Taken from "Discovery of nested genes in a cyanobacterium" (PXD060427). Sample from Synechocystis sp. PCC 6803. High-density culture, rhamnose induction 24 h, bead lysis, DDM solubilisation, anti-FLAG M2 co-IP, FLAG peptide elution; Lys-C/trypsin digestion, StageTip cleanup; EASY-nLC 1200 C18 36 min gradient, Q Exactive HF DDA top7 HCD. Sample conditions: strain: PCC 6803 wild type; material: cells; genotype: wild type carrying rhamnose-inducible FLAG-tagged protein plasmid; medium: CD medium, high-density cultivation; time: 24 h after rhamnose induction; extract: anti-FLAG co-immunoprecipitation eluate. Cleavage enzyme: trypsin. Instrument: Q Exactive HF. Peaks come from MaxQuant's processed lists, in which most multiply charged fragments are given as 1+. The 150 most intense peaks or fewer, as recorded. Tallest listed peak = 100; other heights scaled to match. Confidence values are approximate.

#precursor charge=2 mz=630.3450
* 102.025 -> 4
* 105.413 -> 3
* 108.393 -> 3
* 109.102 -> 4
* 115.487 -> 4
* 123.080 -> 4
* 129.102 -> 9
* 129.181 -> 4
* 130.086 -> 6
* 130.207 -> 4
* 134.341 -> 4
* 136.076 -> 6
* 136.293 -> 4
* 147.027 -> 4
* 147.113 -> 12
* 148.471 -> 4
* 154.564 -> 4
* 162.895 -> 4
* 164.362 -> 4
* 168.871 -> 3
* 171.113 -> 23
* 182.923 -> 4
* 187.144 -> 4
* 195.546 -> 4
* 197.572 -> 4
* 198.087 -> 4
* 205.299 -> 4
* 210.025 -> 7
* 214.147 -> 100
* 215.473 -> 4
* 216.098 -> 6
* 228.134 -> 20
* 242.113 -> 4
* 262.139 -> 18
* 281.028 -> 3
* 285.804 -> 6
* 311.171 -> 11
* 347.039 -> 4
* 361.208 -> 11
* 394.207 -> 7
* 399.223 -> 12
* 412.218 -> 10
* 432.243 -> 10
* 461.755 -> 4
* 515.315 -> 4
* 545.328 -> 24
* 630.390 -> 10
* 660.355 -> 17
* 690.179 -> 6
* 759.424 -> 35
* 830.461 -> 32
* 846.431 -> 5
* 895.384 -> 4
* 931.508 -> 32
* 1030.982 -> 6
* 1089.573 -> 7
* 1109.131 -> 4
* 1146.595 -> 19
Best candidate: LGGTTAVDLAVDK (confidence 99%)
Modifications: none
Chemical formula: C54H94N14O20
Matched intensity: 54%
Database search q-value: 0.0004
Species: Synechocystis sp.
Measured neutral mass: 1258.675 Da
Order not shown by the fragments: none
Fragment annotation: y1 147.113; y2 262.139; y3 361.208; y4 432.243; y5 545.328; y6 660.355; y7 759.424; y8 830.461; y9 931.508; y11 1089.573; y12 1146.595; b2 171.113; b3 228.134; y1-H2O 129.102; y1-NH3 130.086; b4-H2O 311.171; b5-H2O 412.218; int GGT-H2O 198.087; int GGT 216.098; int AVDL 399.223